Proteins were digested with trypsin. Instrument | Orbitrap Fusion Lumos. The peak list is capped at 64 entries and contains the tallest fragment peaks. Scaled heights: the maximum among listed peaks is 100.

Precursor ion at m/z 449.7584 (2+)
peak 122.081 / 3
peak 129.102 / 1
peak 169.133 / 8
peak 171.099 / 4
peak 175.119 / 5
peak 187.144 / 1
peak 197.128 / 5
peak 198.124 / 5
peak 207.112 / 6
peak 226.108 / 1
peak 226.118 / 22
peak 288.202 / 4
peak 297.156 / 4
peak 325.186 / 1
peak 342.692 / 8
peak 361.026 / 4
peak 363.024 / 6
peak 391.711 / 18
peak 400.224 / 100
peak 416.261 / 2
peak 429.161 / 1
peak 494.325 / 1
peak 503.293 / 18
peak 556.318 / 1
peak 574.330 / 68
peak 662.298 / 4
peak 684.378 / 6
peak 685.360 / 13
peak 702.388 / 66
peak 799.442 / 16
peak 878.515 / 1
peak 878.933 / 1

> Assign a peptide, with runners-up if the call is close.
VPQASQLR (0.99)

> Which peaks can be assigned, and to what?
{"169.133": "a(2)", "175.119": "y(1)", "197.128": "b(2)", "198.124": "internal PQ-28", "226.118": "internal PQ", "288.202": "y(2)", "297.156": "internal PQA", "325.186": "b(3)", "342.692": "y(6)-18^2", "391.711": "y(7)-17^2", "400.224": "y(7)^2", "416.261": "y(3)", "503.293": "y(4)", "556.318": "y(5)-18", "574.330": "y(5)", "684.378": "y(6)-18", "685.360": "y(6)-17", "702.388": "y(6)", "799.442": "y(7)"}